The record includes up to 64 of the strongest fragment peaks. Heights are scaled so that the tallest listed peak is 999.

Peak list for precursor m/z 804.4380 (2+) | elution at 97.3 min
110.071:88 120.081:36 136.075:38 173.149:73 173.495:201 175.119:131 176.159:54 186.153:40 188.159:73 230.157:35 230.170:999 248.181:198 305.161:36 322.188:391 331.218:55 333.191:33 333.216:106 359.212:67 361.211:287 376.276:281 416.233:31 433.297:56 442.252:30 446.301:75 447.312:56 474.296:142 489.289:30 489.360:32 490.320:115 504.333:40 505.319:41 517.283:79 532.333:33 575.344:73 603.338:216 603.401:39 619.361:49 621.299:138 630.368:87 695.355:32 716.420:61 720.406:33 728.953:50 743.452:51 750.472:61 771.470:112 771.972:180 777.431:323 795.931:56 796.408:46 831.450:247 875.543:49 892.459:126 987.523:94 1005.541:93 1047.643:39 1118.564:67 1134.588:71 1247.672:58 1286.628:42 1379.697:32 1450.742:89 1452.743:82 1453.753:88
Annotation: y1 +K[+229.1629] at 376.276, y2 +N at 490.320, y3 +E at 619.361, y4 +T at 720.406, y5 +G at 777.431, y6 +D at 892.459, y7 +L at 1005.541, y8 +E at 1134.588, y9 +I at 1247.672, b1 +[+229.1629]-M at 361.211, b2 +I at 474.296, b3 +E at 603.338, b4 +L at 716.420, b5 +D at 831.450, b8 +GTE at 1118.564, y7-H2O at 987.523, a1 at 333.216, a2 at 446.301, a3 at 575.344, p-NH3 2+ at 795.931, tag ion at 230.170
Peptide: [+229.1629]-MIELDGTENK[+229.1629]
Chance of being right: 99%
Lower-ranked matches: -
Modifications: a TMT 6/10/11-plex tag on the N-terminus and a TMT 6/10/11-plex tag on K10 | Chemical formula: C63[13C]8H120N14[15N]2O23S | Mass error: -1.7 ppm | Intensity explained: 53% | Backbone bonds with an ion: 9 of 9 | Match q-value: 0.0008

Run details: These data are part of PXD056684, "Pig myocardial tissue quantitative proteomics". The sample is from Sus scrofa domesticus. Experimental condition: strain: Large White; material: myocardial tissue. Cleavage enzyme: trypsin. Acquisition details: instrument Orbitrap Fusion, fragmentation HCD.